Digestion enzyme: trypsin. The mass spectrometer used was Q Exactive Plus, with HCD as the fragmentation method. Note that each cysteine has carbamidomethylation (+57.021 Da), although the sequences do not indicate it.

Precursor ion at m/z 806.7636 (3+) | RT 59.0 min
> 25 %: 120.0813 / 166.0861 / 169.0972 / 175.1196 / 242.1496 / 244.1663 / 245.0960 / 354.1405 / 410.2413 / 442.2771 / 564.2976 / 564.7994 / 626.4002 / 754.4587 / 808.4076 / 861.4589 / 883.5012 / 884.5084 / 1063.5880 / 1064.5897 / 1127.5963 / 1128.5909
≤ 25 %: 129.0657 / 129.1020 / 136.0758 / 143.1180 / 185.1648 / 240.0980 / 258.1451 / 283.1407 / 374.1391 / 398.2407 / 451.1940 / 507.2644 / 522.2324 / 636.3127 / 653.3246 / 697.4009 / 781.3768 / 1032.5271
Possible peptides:
- EQNPAIQIVGLQPM[+15.9949]EGAAIPGIR: probable
Modified residues: oxidation on M14 | Chemical formula: C105H176N30O33S | Calculated mass: 2417.2737 Da | Cleavages seen: 8 of 22 | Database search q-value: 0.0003
Assigned peaks: 175.1196 = y1 | 240.0980 = b2-18 | 283.1407 = internal NPA | 354.1405 = b3-18 | 374.1391 = internal PM[+15.9949]E | 398.2407 = internal QIVG | 410.2413 = internal PAIQ | 442.2771 = y4 | 451.1940 = b4-18 | 507.2644 = y10-17^2 | 522.2324 = b5-18 | 564.2976 = y11^2 | 626.4002 = y6 | 653.3246 = b6 | 754.4587 = y8 | 781.3768 = b7 | 883.5012 = y9 | 1063.5880 = y11-64 | 1064.5897 = y11-64 isotope | 1127.5963 = y11